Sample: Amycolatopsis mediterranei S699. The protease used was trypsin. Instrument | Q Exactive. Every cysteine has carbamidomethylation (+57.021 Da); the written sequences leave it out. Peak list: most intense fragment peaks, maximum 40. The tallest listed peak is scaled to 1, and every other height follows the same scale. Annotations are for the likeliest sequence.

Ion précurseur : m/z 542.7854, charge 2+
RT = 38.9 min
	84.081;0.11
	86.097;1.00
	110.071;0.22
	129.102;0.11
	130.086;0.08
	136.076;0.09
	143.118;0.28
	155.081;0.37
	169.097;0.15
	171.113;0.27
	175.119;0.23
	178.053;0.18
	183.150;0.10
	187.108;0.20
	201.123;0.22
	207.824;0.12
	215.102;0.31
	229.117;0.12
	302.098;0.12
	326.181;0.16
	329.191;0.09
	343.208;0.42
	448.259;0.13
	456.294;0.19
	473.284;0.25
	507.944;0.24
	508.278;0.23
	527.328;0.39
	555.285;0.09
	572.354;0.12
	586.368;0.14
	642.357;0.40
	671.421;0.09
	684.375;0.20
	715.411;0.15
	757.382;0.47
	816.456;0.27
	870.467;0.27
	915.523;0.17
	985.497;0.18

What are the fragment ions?
y1: 175.119
y3: 343.208
y4: 456.294
y5: 527.328
y6: 642.357
y7: 757.382
y8: 870.467
y9: 985.497
b2: 215.102
y3-NH3: 326.181
a2: 187.108
internal PA: 169.097
internal DL-CO: 201.123
internal DL: 229.117
internal DDA: 302.098
imm. L/I: 86.097

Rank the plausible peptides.
#1 VDLDDALPAR [99%]
Further peaks fit a co-eluting peptide: AVVTEIGAGLR, 2+, precursor 543.32. Ions: b2 171.113, y5 473.284, y6 586.368, y7 715.411, y8 816.456, y9 915.523